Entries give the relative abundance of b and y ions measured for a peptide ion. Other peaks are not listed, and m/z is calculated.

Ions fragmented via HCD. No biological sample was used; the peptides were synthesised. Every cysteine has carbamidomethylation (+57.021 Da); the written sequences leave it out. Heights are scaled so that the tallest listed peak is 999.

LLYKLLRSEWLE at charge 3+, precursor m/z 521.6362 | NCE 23
Peak: 148.060 / 709 y1
Peak: 227.175 / 110 b2
Peak: 261.145 / 70 y2
Peak: 558.842 / 90 b9++
Peak: 651.882 / 869 b10++
Peak: 668.867 / 160 y10++
Peak: 708.424 / 999 b11++
Peak: 725.409 / 40 y11++
Peak: 744.502 / 20 b6
Peak: 900.603 / 20 b7
Peak: 1116.678 / 10 b9
Peak: 1302.757 / 20 b10

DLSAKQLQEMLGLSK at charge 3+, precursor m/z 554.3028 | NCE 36
Peak: 147.113 / 290 y1
Peak: 229.118 / 669 b2
Peak: 234.145 / 919 y2
Peak: 258.145 / 40 b5++
Peak: 316.150 / 110 b3
Peak: 347.229 / 240 y3
Peak: 387.187 / 30 b4
Peak: 404.250 / 999 y4
Peak: 515.282 / 50 b5
Peak: 517.334 / 709 y5
Peak: 637.860 / 350 y11++
Peak: 643.341 / 310 b6
Peak: 648.375 / 559 y6
Peak: 673.379 / 50 y12++
Peak: 716.895 / 330 y13++
Peak: 756.425 / 160 b7
Peak: 777.417 / 719 y7
Peak: 884.484 / 40 b8
Peak: 905.476 / 400 y8
Peak: 1013.526 / 90 b9
Peak: 1018.560 / 589 y9
Peak: 1146.619 / 320 y10

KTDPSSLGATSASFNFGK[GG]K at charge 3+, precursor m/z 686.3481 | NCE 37
Peak: 147.113 / 140 y1
Peak: 173.092 / 50 b3++
Peak: 230.150 / 80 b2
Peak: 345.177 / 350 b3
Peak: 365.193 / 70 b7++
Peak: 389.251 / 619 y2
Peak: 393.703 / 170 b8++
Peak: 429.222 / 140 b9++
Peak: 442.230 / 70 b4
Peak: 446.272 / 999 y3
Peak: 479.746 / 50 b10++
Peak: 529.262 / 90 b5
Peak: 593.341 / 779 y4
Peak: 616.294 / 440 b6
Peak: 707.383 / 609 y5
Peak: 729.378 / 300 b7
Peak: 786.399 / 769 b8
Peak: 854.452 / 290 y6
Peak: 857.436 / 470 b9
Peak: 941.484 / 549 y7
Peak: 958.484 / 180 b10
Peak: 1012.521 / 220 y8
Peak: 1045.516 / 90 b11
Peak: 1099.553 / 170 y9
Peak: 1116.553 / 50 b12
Peak: 1200.601 / 60 y10
Peak: 1203.585 / 50 b13

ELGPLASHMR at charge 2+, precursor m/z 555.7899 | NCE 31
Peak: 175.119 / 170 y1
Peak: 243.134 / 110 b2
Peak: 300.155 / 10 b3
Peak: 301.147 / 20 y5++
Peak: 306.159 / 90 y2
Peak: 357.689 / 40 y6++
Peak: 406.216 / 679 y7++
Peak: 434.727 / 989 y8++
Peak: 443.218 / 170 y3
Peak: 491.269 / 80 y9++
Peak: 530.250 / 679 y4
Peak: 601.287 / 999 y5
Peak: 714.372 / 320 y6
Peak: 811.424 / 320 y7
Peak: 868.446 / 879 y8

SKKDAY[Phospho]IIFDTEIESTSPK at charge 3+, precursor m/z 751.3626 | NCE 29
Peak: 147.113 / 110 y1
Peak: 244.166 / 140 y2
Peak: 331.198 / 90 y3
Peak: 443.707 / 440 b7++
Peak: 500.249 / 400 b8++
Peak: 519.277 / 320 y5
Peak: 573.783 / 100 b9++
Peak: 631.297 / 420 b10++
Peak: 648.320 / 739 y6
Peak: 681.821 / 90 b11++
Peak: 746.342 / 160 b12++
Peak: 761.404 / 979 y7
Peak: 773.323 / 310 b6
Peak: 886.407 / 999 b7
Peak: 890.447 / 529 y8
Peak: 991.494 / 639 y9
Peak: 999.491 / 679 b8
Peak: 1106.521 / 839 y10
Peak: 1146.559 / 150 b9
Peak: 1253.590 / 669 y11

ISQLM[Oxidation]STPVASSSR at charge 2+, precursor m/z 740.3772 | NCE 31
Peak: 175.119 / 30 y1
Peak: 201.123 / 30 b2
Peak: 262.151 / 10 y2
Peak: 329.182 / 200 b3
Peak: 349.183 / 70 y3
Peak: 436.215 / 140 y4
Peak: 442.266 / 90 b4
Peak: 507.252 / 160 y5
Peak: 576.290 / 30 y11++
Peak: 589.301 / 40 b5
Peak: 606.321 / 30 y6
Peak: 640.319 / 30 y12++
Peak: 676.333 / 10 b6
Peak: 683.835 / 30 y13++
Peak: 703.373 / 999 y7
Peak: 804.421 / 220 y8
Peak: 891.453 / 699 y9
Peak: 1038.488 / 430 y10
Peak: 1151.573 / 240 y11
Peak: 1279.631 / 10 y12

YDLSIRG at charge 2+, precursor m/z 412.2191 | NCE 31
Peak: 232.140 / 50 y2
Peak: 279.098 / 220 b2
Peak: 345.224 / 120 y3
Peak: 432.257 / 539 y4
Peak: 545.341 / 999 y5
Peak: 660.367 / 829 y6

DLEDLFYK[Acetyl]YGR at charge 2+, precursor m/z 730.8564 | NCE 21
Peak: 175.119 / 60 y1
Peak: 229.118 / 330 b2
Peak: 232.140 / 280 y2
Peak: 358.161 / 210 b3
Peak: 395.204 / 410 y3
Peak: 438.224 / 10 y6++
Peak: 473.188 / 380 b4
Peak: 494.766 / 20 y7++
Peak: 565.309 / 430 y4
Peak: 586.272 / 470 b5
Peak: 616.801 / 240 y9++
Peak: 673.343 / 20 y10++
Peak: 728.373 / 919 y5
Peak: 733.340 / 370 b6
Peak: 875.441 / 999 y6
Peak: 896.404 / 160 b7
Peak: 988.525 / 220 y7
Peak: 1066.509 / 180 b8
Peak: 1103.552 / 410 y8
Peak: 1229.573 / 110 b9
Peak: 1232.595 / 240 y9
Peak: 1286.594 / 30 b10

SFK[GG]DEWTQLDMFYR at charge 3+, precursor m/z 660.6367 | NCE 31
Peak: 175.119 / 110 y1
Peak: 235.108 / 100 b2
Peak: 338.182 / 110 y2
Peak: 454.201 / 30 b6++
Peak: 477.246 / 180 b3
Peak: 485.251 / 240 y3
Peak: 486.734 / 20 y7++
Peak: 504.725 / 50 b7++
Peak: 537.258 / 20 y8++
Peak: 568.754 / 30 b8++
Peak: 592.273 / 40 b4
Peak: 616.291 / 500 y4
Peak: 630.298 / 10 y9++
Peak: 721.315 / 100 b5
Peak: 731.318 / 999 y5
Peak: 844.402 / 799 y6
Peak: 873.401 / 90 y12++
Peak: 903.396 / 30 b13++
Peak: 907.394 / 180 b6
Peak: 972.461 / 390 y7
Peak: 1008.442 / 60 b7
Peak: 1073.508 / 150 y8
Peak: 1136.501 / 70 b8
Peak: 1259.588 / 20 y9
Peak: 1503.657 / 10 y11